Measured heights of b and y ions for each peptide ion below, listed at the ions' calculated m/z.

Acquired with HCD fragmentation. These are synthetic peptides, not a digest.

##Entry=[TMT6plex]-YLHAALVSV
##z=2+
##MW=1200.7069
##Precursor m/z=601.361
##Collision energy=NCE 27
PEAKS
205.118 6 y2;
304.187 2 y3;
357.710 14 b4(2+);
393.234 73 b1;
449.771 100 b6(2+);
499.305 31 b7(2+);
506.318 2 b2;
542.821 14 b8(2+);
643.377 3 b3;
714.414 3 b4;
785.451 4 b5;
898.535 3 b6;
997.603 1 b7

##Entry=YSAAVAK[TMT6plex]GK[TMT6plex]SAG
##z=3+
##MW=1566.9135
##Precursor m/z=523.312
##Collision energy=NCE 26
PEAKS
251.103 14 b2;
322.140 12 b3;
393.177 13 b4;
492.245 6 b5;
503.326 32 y6(2+);
538.845 100 y7(2+);
588.379 58 y8(2+);
623.898 54 y9(2+);
648.388 22 y5;
659.416 78 y10(2+);
667.913 10 b9(2+);
702.932 47 y11(2+)

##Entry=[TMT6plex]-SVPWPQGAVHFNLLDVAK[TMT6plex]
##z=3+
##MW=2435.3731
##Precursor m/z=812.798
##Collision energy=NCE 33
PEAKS
317.202 36 b1;
376.276 100 y1;
416.271 67 b2;
447.313 63 y2;
546.381 49 y3;
643.377 41 y9(2+);
644.854 83 b10(2+);
661.408 84 y4;
699.403 71 b4;
718.388 27 b11(2+);
774.492 90 y5;
775.409 48 b12(2+);
831.951 39 b13(2+);
869.496 44 y14(2+);
887.576 30 y6;
1001.619 60 y7;
1052.573 39 b8;
1148.688 41 y8;
1151.641 50 b9

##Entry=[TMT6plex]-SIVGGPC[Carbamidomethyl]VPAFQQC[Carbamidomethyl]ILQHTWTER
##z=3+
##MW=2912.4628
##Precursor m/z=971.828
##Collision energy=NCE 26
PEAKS
175.119 14 y1;
304.162 10 y2;
415.201 5 y6(2+);
430.286 14 b2;
529.355 24 b3;
535.773 10 y8(2+);
586.376 10 b4;
591.289 14 y4;
592.315 10 y9(2+);
643.398 24 b5;
672.330 10 y10(2+);
692.336 24 y5;
736.359 10 y11(2+);
800.388 10 y12(2+);
829.395 33 y6;
873.923 19 y13(2+);
900.481 24 b7;
957.454 38 y7;
957.968 62 y15(2+);
999.549 100 b8;
1007.502 5 y16(2+);
1070.538 24 y8;
1111.574 10 b18(2+);
1162.098 10 b19(2+);
1167.639 10 b10;
1183.622 10 y9;
1193.065 5 y20(2+);
1242.599 5 y21(2+);
1314.708 10 b11;
1343.652 10 y10;
1471.711 10 y11;
1599.770 5 y12

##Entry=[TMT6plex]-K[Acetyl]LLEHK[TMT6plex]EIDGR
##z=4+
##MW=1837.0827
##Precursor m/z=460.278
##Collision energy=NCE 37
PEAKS
175.119 9 y1;
200.642 9 b1(2+);
232.140 100 y2;
347.167 21 y3;
361.875 17 y7(3+);
400.276 65 b1;
417.273 19 b6(3+);
446.776 22 b5(2+);
460.287 97 b7(3+);
473.780 50 y6(2+);
497.982 3 b8(3+);
513.360 69 b2;
536.324 14 b9(3+);
542.309 46 y7(2+);
555.331 4 b10(3+);
589.294 31 y5;
606.830 23 y8(2+);
626.444 35 b3;
663.372 9 y9(2+);
719.914 5 y10(2+);
755.486 47 b4

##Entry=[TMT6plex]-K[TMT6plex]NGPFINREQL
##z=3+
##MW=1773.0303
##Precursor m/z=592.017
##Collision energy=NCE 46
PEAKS
132.102 14 y1;
260.160 3 y2;
294.218 21 b1(2+);
351.239 28 b2(2+);
379.750 87 b3(2+);
428.276 20 b4(2+);
501.810 100 b5(2+);
558.352 19 b6(2+);
587.428 9 b1;
615.374 19 b7(2+);
659.347 19 y5;
701.471 7 b2;
758.492 4 b3;
772.431 12 y6;
919.500 8 y7;
1002.614 3 b5;
1016.552 8 y8;
1073.574 14 y9;
1187.617 9 y10

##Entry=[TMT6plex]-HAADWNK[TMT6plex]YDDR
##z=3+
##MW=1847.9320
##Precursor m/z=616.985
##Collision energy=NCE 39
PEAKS
175.119 86 y1;
290.146 100 y2;
312.669 5 b4(2+);
367.229 26 b1;
438.266 15 b2;
509.303 11 b3;
613.312 49 y7(2+);
624.330 51 b4;
641.359 8 b7(2+);
706.344 7 y9(2+);
722.891 4 b8(2+);
741.862 18 y10(2+);
780.404 49 b9(2+);
810.410 13 b5;
837.917 19 b10(2+)

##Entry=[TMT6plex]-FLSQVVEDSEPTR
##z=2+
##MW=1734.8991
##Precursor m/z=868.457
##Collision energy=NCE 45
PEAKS
175.119 96 y1;
276.167 6 y2;
373.219 97 y3;
377.239 100 b1;
490.323 43 b2;
502.262 9 y4;
516.254 2 y9(2+);
577.355 38 b3;
589.294 79 y5;
704.321 13 y6;
705.413 67 b4;
804.482 30 b5;
833.364 3 y7;
903.550 7 b6;
932.432 5 y8;
1031.500 5 y9;
1246.591 4 y11;
1359.675 3 y12

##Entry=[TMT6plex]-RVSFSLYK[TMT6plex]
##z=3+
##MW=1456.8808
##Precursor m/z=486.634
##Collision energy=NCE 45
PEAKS
193.639 33 b1(2+);
286.690 16 b3(2+);
360.224 6 b4(2+);
376.276 100 y1;
386.271 22 b1;
403.740 27 b5(2+);
460.282 6 b6(2+);
485.340 4 b2;
539.339 97 y2;
541.813 3 b7(2+);
572.372 7 b3;
652.423 17 y3;
719.440 10 b4;
739.455 14 y4;
806.472 24 b5;
886.524 2 y5;
919.556 9 b6;
973.556 3 y6;
1072.624 2 y7;
1082.620 3 b7

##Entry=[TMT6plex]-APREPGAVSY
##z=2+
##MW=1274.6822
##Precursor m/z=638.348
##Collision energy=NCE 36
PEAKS
182.081 60 y1;
269.113 87 y2;
301.207 58 b1;
368.182 3 y3;
390.732 7 b5(2+);
419.243 19 b6(2+);
454.761 72 b7(2+);
504.295 60 b8(2+);
547.811 66 b9(2+);
554.361 11 b3;
593.293 27 y6;
683.404 20 b4;
837.478 12 b6;
908.515 63 b7;
975.489 100 y9;
1007.584 30 b8;
1094.616 8 b9

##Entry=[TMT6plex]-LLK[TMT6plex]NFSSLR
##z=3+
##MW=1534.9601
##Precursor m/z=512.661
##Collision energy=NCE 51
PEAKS
175.119 100 y1;
288.203 9 y2;
343.254 63 b1;
375.235 8 y3;
407.302 27 b3(2+);
456.338 28 b2;
462.267 14 y4;
464.323 32 b4(2+);
537.857 6 b5(2+);
581.373 2 b6(2+);
609.336 10 y5;
723.378 10 y6

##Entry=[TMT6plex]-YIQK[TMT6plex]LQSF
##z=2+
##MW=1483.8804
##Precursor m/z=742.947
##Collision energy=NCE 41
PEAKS
166.086 5 y1;
393.234 100 b1;
496.321 40 b4(2+);
506.318 54 b2;
552.863 20 b5(2+);
616.892 15 b6(2+);
634.376 52 b3;
851.519 21 y5;
979.577 14 y6;
1092.661 15 y7